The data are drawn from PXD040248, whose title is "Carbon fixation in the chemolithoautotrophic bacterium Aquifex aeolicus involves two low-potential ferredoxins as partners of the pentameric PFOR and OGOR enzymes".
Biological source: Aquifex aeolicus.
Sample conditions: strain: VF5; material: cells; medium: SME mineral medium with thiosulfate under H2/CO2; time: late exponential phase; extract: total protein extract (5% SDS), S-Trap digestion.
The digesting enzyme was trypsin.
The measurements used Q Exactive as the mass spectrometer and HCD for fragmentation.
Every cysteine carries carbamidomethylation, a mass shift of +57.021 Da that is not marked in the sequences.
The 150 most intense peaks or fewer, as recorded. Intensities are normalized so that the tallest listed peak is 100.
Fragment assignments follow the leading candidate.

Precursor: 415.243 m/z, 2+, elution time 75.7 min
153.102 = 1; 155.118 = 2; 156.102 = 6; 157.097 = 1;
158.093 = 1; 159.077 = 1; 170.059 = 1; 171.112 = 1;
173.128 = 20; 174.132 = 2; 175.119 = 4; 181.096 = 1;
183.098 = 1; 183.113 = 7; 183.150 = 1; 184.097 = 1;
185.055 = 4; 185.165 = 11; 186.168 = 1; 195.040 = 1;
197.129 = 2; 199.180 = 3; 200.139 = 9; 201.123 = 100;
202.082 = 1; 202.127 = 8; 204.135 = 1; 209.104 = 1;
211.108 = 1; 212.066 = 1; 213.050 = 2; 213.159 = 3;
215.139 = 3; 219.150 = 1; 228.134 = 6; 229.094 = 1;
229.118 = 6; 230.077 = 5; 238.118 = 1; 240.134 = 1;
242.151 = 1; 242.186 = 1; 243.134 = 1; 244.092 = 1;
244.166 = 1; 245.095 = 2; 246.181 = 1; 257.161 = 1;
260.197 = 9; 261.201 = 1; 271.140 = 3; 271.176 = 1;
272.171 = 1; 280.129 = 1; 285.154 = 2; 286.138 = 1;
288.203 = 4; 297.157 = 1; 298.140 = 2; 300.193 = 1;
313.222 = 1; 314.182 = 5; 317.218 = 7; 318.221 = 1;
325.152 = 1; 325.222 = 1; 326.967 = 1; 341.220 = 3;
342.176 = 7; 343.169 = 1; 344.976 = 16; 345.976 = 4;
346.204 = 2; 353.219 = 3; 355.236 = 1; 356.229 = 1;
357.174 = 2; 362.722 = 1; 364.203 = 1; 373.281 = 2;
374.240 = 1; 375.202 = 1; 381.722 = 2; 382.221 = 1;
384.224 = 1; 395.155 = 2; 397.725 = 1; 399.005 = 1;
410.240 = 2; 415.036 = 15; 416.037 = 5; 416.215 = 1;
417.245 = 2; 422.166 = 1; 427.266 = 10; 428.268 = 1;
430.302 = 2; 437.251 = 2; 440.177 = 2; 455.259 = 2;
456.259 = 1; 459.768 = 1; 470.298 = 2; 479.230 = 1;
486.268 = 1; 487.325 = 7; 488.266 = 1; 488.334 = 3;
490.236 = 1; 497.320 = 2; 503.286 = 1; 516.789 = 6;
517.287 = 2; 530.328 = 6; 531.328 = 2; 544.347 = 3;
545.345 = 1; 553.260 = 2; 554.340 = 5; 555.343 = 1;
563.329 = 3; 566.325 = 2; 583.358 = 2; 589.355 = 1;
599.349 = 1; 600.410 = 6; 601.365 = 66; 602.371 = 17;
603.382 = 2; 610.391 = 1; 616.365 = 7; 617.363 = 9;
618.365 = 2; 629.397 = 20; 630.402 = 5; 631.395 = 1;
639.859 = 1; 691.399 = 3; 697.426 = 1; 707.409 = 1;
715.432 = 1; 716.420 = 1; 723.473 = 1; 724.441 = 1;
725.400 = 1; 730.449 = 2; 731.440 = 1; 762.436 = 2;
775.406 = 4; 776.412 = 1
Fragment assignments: 260.197 -> y2, 317.218 -> y3, 430.302 -> y4, 487.325 -> y5, 244.166 -> y5(2+), 544.347 -> y6, 601.365 -> y7, 229.118 -> b2, 286.138 -> b3, 242.186 -> y2-18, 300.193 -> y3-17, 470.298 -> y5-17, 697.426 -> y8-17, 211.108 -> b2-18, 325.152 -> b4-18, 201.123 -> a2, 171.112 -> int IG, 228.134 -> int IGG, 285.154 -> int IGGG, 341.220 -> int GLGI, 202.127 -> a2+i, 261.201 -> y2+i, 318.221 -> y3+i, 545.345 -> y6+i, 602.371 -> y7+i
Plausible peptides: {"DIGGGLGIK": "50%", "DNLNLLK": "45%"}
Another sequence also explains some of the peaks.
Precursor neutral mass: 828.471 Da